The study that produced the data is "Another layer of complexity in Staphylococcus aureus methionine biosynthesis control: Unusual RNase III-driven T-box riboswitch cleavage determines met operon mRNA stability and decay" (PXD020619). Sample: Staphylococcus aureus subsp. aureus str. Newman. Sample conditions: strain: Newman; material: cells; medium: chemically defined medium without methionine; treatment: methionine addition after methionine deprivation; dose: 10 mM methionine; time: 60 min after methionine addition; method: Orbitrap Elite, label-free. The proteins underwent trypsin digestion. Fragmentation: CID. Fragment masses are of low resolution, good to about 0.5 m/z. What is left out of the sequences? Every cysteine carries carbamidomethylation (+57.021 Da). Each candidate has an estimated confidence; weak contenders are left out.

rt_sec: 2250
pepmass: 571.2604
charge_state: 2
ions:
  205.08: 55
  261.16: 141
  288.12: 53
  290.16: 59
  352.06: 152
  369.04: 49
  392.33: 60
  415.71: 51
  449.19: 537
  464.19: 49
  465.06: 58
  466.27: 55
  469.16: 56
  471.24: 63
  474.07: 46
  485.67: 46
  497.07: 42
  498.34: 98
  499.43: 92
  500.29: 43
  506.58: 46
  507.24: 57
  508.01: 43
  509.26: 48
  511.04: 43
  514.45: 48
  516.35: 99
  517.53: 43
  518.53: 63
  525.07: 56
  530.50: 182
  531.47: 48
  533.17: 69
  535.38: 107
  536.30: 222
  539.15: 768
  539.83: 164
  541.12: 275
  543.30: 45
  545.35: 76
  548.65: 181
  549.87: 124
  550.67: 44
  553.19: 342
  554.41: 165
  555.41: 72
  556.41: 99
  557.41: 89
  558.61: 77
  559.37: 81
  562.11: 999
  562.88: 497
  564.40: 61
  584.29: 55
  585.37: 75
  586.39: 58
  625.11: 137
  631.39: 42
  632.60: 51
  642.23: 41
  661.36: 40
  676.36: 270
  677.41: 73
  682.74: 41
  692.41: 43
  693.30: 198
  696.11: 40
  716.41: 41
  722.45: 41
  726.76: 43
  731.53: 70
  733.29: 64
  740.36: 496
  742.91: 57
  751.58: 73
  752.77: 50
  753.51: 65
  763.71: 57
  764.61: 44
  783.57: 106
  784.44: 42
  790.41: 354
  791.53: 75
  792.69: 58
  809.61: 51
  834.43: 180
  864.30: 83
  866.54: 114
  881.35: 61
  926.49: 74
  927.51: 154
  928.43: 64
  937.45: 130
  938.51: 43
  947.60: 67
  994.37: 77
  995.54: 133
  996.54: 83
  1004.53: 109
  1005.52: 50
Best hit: M(ox)GFNNIGMNK (confidence 0.99)
Monoisotopic mass: 1140.5056 Da | Precursor mass error: +0.6 ppm | Intensity explained: 31% | Cleavages seen: 7 of 9 | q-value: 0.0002 | Organism: Staphylococcus aureus | Order not shown by the fragments: M1-G2, N5-I6
What each peak is: y2 at 261.16; y3 at 392.33; y4 at 449.19; y6 at 676.36; y7 at 790.41; y8 at 937.45; b2 at 205.08; b3 at 352.06; b6 at 693.30; b8 at 881.35; b9 at 995.54; b7-NH3 at 733.29; b8-NH3 at 864.30; prec-H2O 2+ at 562.11; y6 iso1 at 677.41; y7 iso1 at 791.53; y8 iso1 at 938.51; b9 iso1 at 996.54